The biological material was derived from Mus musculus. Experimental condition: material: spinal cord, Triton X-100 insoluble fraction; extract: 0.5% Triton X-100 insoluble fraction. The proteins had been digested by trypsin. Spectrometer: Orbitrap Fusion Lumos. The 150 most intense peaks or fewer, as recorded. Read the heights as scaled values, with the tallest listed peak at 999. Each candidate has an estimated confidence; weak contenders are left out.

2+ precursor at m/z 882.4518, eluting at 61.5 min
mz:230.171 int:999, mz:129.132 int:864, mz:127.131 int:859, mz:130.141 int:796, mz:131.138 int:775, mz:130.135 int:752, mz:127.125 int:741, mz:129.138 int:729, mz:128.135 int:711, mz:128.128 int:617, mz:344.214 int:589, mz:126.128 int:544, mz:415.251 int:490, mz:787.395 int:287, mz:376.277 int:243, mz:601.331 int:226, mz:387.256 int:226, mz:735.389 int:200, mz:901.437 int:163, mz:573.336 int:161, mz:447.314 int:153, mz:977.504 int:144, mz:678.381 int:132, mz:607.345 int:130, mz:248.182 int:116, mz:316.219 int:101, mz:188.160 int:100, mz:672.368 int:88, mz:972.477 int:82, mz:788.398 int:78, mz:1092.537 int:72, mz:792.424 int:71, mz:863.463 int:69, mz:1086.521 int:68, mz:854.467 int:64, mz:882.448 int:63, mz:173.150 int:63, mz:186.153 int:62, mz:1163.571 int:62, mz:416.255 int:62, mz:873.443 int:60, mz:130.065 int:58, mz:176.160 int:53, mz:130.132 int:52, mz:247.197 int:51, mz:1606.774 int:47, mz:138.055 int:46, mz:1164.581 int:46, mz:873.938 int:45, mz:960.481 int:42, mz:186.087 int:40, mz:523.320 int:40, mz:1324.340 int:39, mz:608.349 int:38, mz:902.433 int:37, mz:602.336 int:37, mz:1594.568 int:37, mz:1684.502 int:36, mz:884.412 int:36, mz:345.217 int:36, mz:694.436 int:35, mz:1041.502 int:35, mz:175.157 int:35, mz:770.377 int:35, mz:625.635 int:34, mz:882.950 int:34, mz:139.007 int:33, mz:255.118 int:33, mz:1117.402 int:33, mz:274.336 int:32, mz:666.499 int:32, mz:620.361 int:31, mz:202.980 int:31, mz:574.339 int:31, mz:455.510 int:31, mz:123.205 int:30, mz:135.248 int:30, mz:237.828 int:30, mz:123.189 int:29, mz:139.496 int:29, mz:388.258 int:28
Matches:
#1 [TMT6plex]-NAWADNANAC[Carbamidomethyl]AK[TMT6plex], almost certain, 99%
Modified residues: a TMT 6/10/11-plex tag on the N-terminus, carbamidomethylation on C10 and a TMT 6/10/11-plex tag on K12; Elemental formula: C69[13C]8H120N20[15N]2O23S; Monoisotopic mass: 1762.8826 Da; Share of listed intensity explained: 89%; Bond coverage: 11 of 11
Ion assignments: reporter at 126.13 | reporter at 127.13 | reporter at 127.13 | reporter at 128.13 | reporter at 128.14 | reporter at 129.13 | reporter at 129.14 | reporter at 130.13 | reporter at 130.14 | reporter at 130.14 | reporter at 131.14 | int. NA at 186.09 | whole tag at 230.17 | a1 at 316.22 | b1 at 344.21 | b1 isotope at 345.22 | y1 at 376.28 | a2 at 387.26 | a2 isotope at 388.26 | b2 at 415.25 | b2 isotope at 416.26 | y2 at 447.31 | a3 at 573.34 | a3 isotope at 574.34 | b3 at 601.33 | b3 isotope at 602.34 | y3 at 607.35 | y3 isotope at 608.35 | b4 at 672.37 | y4 at 678.38 | b5 at 787.40 | b5 isotope at 788.40 | y5 at 792.42 | y6 at 863.46 | precursor-H2O 2+ at 873.44 | precursor-H2O 2+ isotope at 873.94 | precursor 2+ at 882.45 | precursor 2+ isotope at 882.95 | b6-NH3 at 884.41 | b6 at 901.44 | b6 isotope at 902.43 | y7-NH3 at 960.48 | b7 at 972.48 | y7 at 977.50 | b8 at 1086.52 | y8 at 1092.54 | y9 at 1163.57 | y9 isotope at 1164.58